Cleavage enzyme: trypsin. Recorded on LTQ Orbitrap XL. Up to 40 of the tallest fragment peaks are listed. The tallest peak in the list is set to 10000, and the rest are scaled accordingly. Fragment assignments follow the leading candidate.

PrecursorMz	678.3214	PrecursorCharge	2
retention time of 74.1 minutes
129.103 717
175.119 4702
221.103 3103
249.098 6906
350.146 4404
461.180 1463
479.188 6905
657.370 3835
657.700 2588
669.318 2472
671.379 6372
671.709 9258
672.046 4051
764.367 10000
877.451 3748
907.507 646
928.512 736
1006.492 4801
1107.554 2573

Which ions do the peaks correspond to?
175.12 y1, 221.10 a2, 249.10 b2, 350.15 b3, 461.18 b4-H2O, 479.19 b4, 669.32 prec-H2O²⁺, 764.37 y6, 877.45 y7, 1006.49 y8

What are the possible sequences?
(pyro)-QHTELSPNQYR
Match probability: 0.99

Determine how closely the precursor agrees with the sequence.
Calculation gives m/z 678.3206, hence an error of +1.2 ppm.

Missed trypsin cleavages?
No, none.

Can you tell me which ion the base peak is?
What appears at m/z 764.367 is y6, namely the last 6 residues (SPNQYR), charge 1+.